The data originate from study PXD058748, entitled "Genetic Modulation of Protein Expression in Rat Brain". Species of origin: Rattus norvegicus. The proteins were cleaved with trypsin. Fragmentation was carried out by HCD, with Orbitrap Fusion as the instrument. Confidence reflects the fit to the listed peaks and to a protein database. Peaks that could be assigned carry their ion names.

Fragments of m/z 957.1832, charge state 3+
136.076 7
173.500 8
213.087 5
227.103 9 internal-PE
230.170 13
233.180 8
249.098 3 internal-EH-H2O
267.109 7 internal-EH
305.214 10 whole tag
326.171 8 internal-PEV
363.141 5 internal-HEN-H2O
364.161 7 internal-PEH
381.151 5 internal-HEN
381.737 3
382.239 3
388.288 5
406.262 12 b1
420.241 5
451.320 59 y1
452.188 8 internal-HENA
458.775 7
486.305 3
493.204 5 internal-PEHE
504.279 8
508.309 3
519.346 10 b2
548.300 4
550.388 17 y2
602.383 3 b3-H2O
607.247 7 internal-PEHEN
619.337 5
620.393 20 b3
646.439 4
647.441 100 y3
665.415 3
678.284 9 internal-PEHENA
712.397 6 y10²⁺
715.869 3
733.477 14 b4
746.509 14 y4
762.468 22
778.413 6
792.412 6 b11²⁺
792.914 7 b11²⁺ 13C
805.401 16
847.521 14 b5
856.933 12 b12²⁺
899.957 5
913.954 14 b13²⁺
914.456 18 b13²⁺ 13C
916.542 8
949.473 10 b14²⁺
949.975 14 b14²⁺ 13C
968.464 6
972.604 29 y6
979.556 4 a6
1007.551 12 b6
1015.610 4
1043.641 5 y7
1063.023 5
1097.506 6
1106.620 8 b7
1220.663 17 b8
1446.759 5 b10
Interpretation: [TMTpro]-TLTLNC[Carbamidomethyl]VNPEHENAPEVPVK[TMTpro] (0.99)
Intensity explained: 74%; Bonds covered: 17 of 19; Protein's organism: Rattus norvegicus
Probably co-isolated: [TMTpro]-DQAGEYEC[Carbamidomethyl]SAENDVSFPDVK[TMTpro] (3+), giving b2 = 548.30, b3 = 619.34, y3 = 665.42, y4 = 762.47, b5 = 805.40, b6 = 968.46, b7 = 1097.51